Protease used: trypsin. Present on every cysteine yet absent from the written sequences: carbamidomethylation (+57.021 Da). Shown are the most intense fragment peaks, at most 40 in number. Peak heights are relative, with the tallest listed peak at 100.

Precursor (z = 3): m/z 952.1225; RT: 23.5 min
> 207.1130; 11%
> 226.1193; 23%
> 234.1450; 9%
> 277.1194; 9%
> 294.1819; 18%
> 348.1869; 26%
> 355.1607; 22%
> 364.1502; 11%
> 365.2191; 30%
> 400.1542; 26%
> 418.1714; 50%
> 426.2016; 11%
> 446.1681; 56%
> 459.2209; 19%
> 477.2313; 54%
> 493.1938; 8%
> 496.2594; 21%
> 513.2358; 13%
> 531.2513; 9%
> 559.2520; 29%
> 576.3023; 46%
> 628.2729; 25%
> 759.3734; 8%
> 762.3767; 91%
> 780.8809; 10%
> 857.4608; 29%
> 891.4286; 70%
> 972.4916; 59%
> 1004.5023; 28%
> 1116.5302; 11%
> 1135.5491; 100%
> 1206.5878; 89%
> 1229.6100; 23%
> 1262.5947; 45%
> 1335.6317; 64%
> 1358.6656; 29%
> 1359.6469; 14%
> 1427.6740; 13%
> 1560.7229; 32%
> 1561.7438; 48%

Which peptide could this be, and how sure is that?
DSQSLLSTHFLESFEELEWVENSK - 99%

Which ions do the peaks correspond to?
234.1450: y2 | 348.1869: y3 | 364.1502: internal ESF | 400.1542: b4-H2O | 459.2209: y4-H2O | 477.2313: y4 | 493.1938: internal ESFE | 513.2358: b5-H2O | 531.2513: b5 | 576.3023: y5 | 762.3767: y6 | 891.4286: y7 | 1004.5023: y8 | 1116.5302: b10 | 1229.6100: b11 | 1262.5947: y10 | 1358.6656: b12 | 1427.6740: b13-H2O
Probably co-isolated: DSGWISLCTCNPQEAYDFTLMAFK [z=3] - 294.1819: y2 | 365.2191: y3 | 446.1681: b4 | 496.2594: y4 | 559.2520: b5 | 759.3734: b7 | 857.4608: y7 | 972.4916: y8 | 1135.5491: y9 | 1206.5878: y10 | 1335.6317: y11